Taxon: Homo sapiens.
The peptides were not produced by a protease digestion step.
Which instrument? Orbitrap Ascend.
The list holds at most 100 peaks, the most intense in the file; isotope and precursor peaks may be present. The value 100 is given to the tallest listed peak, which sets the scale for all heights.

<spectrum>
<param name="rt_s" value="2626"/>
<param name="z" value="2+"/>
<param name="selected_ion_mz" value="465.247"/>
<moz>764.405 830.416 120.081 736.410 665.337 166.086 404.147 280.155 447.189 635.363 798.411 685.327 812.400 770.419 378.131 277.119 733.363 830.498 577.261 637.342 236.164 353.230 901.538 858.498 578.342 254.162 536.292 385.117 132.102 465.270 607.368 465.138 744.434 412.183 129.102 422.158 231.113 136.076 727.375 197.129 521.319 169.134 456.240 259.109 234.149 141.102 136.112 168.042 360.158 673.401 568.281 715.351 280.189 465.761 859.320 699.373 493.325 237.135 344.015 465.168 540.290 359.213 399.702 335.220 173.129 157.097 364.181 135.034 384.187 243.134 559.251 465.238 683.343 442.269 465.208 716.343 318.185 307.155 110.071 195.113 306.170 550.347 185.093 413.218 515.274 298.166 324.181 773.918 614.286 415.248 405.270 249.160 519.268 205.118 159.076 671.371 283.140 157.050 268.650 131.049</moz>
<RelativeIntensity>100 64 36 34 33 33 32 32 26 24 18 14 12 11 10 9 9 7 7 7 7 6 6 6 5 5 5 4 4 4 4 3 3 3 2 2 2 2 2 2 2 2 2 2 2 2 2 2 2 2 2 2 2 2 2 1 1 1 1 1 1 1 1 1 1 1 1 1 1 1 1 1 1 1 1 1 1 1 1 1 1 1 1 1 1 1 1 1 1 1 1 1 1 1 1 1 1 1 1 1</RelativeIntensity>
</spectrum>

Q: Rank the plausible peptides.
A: VPRPAGGEF (confidence 0.99)

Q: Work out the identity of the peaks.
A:
ion	m/z
y1	166.086
y6	577.261
y7	733.363
y8	830.416
b2	197.129
b3	353.230
b5	521.319
b6	578.342
b7	635.363
b7++	318.185
b8	764.405
y2-H2O	277.119
y6-H2O	559.251
y7-H2O	715.351
y7-NH3	716.343
y8-H2O	812.400
b3-H2O	335.220
a2	169.134
a5	493.325
a6	550.347
a7	607.368
a8	736.410
precursor-H2O++	456.240
internal PR	254.162
internal PAGG	283.140
internal PAGGE	412.183
internal PRPAGG	536.292
imm F	120.081

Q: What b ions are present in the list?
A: b2, b3, b5, b6, b7 and b8.

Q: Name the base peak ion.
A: m/z 764.405 corresponds to b8, i.e. the first 8 residues (VPRPAGGE), charge 1+.

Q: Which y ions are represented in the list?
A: y1, y6, y7 and y8.

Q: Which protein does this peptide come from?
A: Death-associated protein kinase 1 (DAPK1, P53355), residues 894 to 902.